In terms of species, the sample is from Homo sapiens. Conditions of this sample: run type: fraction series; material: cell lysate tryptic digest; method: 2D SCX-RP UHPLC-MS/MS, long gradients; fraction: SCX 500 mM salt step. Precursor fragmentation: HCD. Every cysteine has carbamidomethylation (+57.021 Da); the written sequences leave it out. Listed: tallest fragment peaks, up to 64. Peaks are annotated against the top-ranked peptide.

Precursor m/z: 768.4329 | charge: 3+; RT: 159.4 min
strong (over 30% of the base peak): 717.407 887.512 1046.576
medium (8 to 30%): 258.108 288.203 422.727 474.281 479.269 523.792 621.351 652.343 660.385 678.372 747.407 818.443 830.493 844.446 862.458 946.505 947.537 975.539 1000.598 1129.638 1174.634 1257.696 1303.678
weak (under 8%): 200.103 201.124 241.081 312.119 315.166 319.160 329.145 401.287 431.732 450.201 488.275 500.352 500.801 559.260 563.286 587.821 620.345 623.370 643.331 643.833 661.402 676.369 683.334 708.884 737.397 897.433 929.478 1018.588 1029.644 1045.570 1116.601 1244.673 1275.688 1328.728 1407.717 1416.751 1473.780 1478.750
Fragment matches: 200.103: int. AQ; 201.124: int. SL; 258.108: int. QE; 288.203: y_2+; 329.145: int. AQE; 401.287: y_3+; 422.727: b_8-H2O++; 431.732: b_8++; 474.281: b_4+; 479.269: b_9-H2O++; 488.275: b_9++; 500.352: y_4+; 500.801: y_9++; 523.792: b_10++; 587.821: b_11++; 620.345: y_11-H2O++; 621.351: b_5+; 643.331: b_12-H2O++; 643.833: b_12-NH3++; 652.343: b_12++; 660.385: y_5+; 678.372: b_6+; 708.884: b_13++; 717.407: y_6+; 737.397: b_14++; 830.493: y_7+; 844.446: b_8-H2O+; 862.458: b_8+; 887.512: y_8+; 975.539: b_9+; 1000.598: y_9+; 1018.588: a_10+; 1045.570: y_19++; 1046.576: b_10+; 1129.638: y_10+; 1174.634: b_11+; 1257.696: y_11+; 1275.688: a_12+; 1303.678: b_12+; 1328.728: y_12+; 1416.751: b_13+; 1473.780: b_14+
Match: RGFLFGPSLAQELGLGCVLIR
Match probability: 99%
Next best: nothing close
Monoisotopic mass: 2302.2620 Da
Precursor error: +6.5 ppm
Cleavages seen: 16 of 20
Protein's organism: Homo sapiens
Residues whose order the peaks leave open: R1-G2, F3-L4, P7-S8, I20-R21